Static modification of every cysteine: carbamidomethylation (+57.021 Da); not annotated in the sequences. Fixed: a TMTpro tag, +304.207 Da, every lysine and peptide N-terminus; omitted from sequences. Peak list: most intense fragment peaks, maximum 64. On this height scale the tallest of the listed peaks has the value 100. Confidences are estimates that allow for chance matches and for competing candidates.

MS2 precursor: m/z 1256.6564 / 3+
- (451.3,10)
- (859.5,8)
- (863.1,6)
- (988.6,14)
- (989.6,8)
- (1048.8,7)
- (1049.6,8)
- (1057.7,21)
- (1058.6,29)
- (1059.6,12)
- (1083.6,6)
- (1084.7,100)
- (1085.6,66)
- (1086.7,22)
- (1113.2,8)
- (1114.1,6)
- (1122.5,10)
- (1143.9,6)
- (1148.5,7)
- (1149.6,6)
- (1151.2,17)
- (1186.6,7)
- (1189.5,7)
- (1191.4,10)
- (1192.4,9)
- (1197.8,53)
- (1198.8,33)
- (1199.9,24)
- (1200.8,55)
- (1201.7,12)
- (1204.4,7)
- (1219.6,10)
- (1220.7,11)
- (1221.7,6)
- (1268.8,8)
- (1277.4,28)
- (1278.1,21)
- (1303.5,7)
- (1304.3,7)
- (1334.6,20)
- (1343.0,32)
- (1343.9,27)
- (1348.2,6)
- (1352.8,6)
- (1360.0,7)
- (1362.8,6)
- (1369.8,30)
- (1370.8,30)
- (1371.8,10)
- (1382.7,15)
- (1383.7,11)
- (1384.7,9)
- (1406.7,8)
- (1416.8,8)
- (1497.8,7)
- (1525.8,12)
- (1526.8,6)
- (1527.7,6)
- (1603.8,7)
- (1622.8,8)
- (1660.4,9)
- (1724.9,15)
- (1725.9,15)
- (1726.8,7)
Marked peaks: 451.3 -> y(1) +K, 1084.7 -> y(6), 1197.8 -> y(7) +L, 1268.8 -> y(8) +A, 1369.8 -> y(9) +T, 859.5 -> b(5), 988.6 -> b(6) +E, 1148.5 -> b(7) +C, 1219.6 -> b(8) +A, 1382.7 -> b(9) +Y, 1497.8 -> b(10) +D, 1724.9 -> b(12) +NL, 1057.7 -> b(15)++ +CQT, 1122.5 -> b(16)++ +E, 1343.0 -> b(21)++, 1352.8 -> y(9)-NH3, 1113.2 -> b(16)-H2O++, 1277.4 -> b(20)-H2O++, 989.6 -> b(6) isotope, 1085.6 -> y(6) isotope, 1149.6 -> b(7) isotope, 1198.8 -> y(7) isotope, 1370.8 -> y(9) isotope, 1383.7 -> b(9) isotope, 1725.9 -> b(12) isotope
Peptide matches:
* QIEALECAYDNLCQTEGVTALPYFLIK | almost certain
Modified residues: only the fixed ones; Theoretical neutral mass: 3766.9447 Da; Intensity explained: 55%; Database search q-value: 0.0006; Protein match: Ubiquitin-like modifier-activating enzyme ATG7 (ATG7, O95352); Location: 176-202; Organism: Homo sapiens; Precursor neutral mass: 3766.947 Da; Order not shown by the fragments: Q1-L5, N11-L12, C13-T15, G17-V18, P22-I26

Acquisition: The specimen is from Homo sapiens. Sample details: material: retina (macular punch inferior to fovea); mixed in multiplex: post-mortem interval 12 h and 18 h, 7 donors; fraction: high pH fraction 31% acetonitrile. Peptides were produced with trypsin as the protease. Setup: Orbitrap Eclipse, CID. Fragments were measured at unit resolution, so match them within 0.5 m/z.